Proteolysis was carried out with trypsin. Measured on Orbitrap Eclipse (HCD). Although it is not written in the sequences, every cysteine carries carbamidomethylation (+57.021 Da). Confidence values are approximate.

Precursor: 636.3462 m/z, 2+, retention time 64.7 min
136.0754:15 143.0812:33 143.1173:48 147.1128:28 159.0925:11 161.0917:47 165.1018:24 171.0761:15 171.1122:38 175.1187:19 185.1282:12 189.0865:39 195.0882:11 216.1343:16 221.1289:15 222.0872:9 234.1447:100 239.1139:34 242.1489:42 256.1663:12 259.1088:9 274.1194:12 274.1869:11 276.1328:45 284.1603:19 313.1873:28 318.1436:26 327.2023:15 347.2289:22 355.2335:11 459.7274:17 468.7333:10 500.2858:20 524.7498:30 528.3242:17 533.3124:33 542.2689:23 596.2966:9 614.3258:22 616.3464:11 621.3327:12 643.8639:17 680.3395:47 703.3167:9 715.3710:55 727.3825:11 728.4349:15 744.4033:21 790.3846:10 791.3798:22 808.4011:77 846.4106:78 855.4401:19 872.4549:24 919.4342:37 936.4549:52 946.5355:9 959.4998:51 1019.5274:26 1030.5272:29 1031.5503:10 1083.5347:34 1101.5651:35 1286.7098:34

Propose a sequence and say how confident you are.
AVAALMTNPEVR
Est. probability: 90%

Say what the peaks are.
143.12 a2 | 171.11 b2 | 175.12 y1 | 242.15 b3 | 256.17 AAL internal | 274.19 y2 | 313.19 b4 | 355.23 VAAL internal | 500.29 y4 | 614.33 y5 | 715.37 y6 | 846.41 y7 | 959.50 y8 | 1030.53 y9 | 1101.57 y10

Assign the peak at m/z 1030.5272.
m/z 1030.5272 represents y9, namely the last 9 residues (ALMTNPEVR), charge 1+.

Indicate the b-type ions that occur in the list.
b2, b3 and b4.

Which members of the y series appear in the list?
y1, y2, y4, y5, y6, y7, y8, y9 and y10.

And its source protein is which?
Cullin-associated NEDD8-dissociated protein 2 isoform X2 (Cand2, A0A9J7K0A8), residues 1184 to 1195 (other genes whose proteins hold it: 2).